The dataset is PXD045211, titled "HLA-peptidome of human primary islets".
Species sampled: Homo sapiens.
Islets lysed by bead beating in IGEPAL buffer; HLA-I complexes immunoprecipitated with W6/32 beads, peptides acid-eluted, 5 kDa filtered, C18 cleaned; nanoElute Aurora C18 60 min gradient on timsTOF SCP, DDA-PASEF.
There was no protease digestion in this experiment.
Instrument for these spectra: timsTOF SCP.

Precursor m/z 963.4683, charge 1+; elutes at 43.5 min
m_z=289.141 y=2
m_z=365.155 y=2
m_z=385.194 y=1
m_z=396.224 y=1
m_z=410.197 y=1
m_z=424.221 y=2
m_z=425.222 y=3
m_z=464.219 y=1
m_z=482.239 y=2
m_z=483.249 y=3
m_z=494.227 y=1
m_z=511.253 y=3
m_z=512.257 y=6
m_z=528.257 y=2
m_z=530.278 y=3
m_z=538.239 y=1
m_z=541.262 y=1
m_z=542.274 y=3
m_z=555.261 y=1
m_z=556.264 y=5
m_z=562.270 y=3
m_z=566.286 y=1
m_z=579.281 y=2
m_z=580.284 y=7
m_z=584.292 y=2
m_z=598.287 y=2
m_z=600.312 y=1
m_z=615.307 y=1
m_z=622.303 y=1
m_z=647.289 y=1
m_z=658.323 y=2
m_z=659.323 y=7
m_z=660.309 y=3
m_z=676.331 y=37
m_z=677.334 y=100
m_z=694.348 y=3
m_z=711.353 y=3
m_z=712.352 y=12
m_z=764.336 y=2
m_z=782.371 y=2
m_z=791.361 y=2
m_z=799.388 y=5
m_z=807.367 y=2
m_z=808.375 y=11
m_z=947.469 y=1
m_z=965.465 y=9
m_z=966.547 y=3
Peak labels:
- y5, 579.281
- y6 +P, 676.331
- y7 +M, 807.367
- b4, 385.194
- b5 +P, 482.239
- b7 +TQ, 711.353
- y4-H2O, 464.219
- y6-H2O, 658.323
- y6-NH3, 659.323
- int(PPTQ), 424.221
- int(VMPP), 425.222
- int(PPTQS), 511.253
Best hit: GVMPPTQSF - confident
Modified residues: none
Precursor error: +8.2 ppm
Share of listed intensity explained: 24%
Bond coverage: 5 of 8
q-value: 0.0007
Protein's organism: Homo sapiens
Measured neutral mass: 962.461 Da